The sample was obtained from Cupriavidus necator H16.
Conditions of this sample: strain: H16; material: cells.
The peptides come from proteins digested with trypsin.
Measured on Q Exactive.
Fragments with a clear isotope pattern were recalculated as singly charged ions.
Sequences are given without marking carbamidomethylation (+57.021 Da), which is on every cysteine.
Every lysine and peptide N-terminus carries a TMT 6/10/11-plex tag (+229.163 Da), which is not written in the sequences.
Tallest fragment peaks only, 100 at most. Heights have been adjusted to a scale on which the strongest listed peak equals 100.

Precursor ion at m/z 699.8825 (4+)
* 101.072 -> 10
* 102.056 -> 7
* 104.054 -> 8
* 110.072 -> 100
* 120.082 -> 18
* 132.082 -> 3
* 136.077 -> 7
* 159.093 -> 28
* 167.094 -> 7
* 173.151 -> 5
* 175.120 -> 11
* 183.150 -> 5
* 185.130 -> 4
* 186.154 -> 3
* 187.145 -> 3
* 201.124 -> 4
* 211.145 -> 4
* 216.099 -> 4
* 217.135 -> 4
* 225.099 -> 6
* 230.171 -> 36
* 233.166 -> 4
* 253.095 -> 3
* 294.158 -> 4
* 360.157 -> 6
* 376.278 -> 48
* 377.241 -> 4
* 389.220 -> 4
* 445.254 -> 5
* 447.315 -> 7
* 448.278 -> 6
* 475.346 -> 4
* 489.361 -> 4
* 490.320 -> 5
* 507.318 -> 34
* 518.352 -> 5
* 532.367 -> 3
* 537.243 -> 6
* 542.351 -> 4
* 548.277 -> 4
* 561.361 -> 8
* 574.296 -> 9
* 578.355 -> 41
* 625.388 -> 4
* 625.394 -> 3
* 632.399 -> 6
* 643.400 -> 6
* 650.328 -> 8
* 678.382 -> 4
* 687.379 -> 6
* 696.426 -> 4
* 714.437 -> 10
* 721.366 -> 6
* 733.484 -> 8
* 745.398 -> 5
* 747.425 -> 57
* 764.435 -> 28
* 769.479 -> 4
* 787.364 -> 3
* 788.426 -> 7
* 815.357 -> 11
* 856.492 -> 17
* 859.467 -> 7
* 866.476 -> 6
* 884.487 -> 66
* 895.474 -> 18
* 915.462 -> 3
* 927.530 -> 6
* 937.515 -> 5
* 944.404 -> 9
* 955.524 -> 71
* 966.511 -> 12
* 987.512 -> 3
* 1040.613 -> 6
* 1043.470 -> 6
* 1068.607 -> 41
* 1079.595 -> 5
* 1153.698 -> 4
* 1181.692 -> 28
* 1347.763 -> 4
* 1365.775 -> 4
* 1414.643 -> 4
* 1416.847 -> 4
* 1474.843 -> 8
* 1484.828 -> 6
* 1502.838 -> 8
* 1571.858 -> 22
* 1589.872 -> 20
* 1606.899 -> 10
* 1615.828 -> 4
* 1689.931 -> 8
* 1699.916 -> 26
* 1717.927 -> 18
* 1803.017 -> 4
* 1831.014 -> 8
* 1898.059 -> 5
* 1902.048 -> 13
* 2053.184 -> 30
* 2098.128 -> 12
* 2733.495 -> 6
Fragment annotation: {"y1+ +K": 376.28, "y2+ +M": 507.32, "y3+ +A": 578.36, "y4+ +W": 764.44, "y5+ +M": 895.47, "y6+ +A": 966.51, "y7+ +L": 1079.60, "y12+": 1615.83, "b1+ +F": 377.24, "b2+ +A": 448.28, "b3+ +L": 561.36, "b4+ +A": 632.40, "b5+ +D": 747.43, "b6+ +H": 884.49, "b7+ +A": 955.52, "b8+ +I": 1068.61, "b9+ +I": 1181.69, "b11+ +PS": 1365.78, "b12+ +H": 1502.84, "b13+ +S": 1589.87, "b14+ +Q": 1717.93, "b14++": 859.47, "b15+ +L": 1831.01, "b16+ +A": 1902.05, "b6-H2O+": 866.48, "b7-H2O+": 937.52, "b11-H2O+": 1347.76, "b12-H2O+": 1484.83, "b13-H2O+": 1571.86, "b14-H2O+": 1699.92, "a6+": 856.49, "a7+": 927.53, "a8+": 1040.61, "a9+": 1153.70, "a12+": 1474.84, "a14+": 1689.93, "a15+": 1803.02, "int(IP-CO)": 183.15, "int(AL)": 185.13, "int(IP)": 211.15, "int(SQ)": 216.10, "int(SH)": 225.10, "int(DH)": 253.10, "int(PSHSQ)": 537.24, "int(PSHSQL)": 650.33, "imm Q": 101.07, "imm M": 104.05, "imm H": 110.07, "imm F": 120.08, "imm W": 159.09, "intact tag": 230.17}
Rank 1: FALADHAIIPSHSQLAMWAMK
ID confidence: 99%
PTMs: only the fixed ones; Elemental formula: C123[13C]8H204N30[15N]2O31S2; Monoisotopic mass: 2795.5021 Da; Intensity explained: 76%; Cleavages seen: 19 of 20; Source protein: ABC transporter substrate-binding protein (H16_A2642, Q0K8E7); Organism: Cupriavidus necator; Precursor neutral mass: 2795.501 Da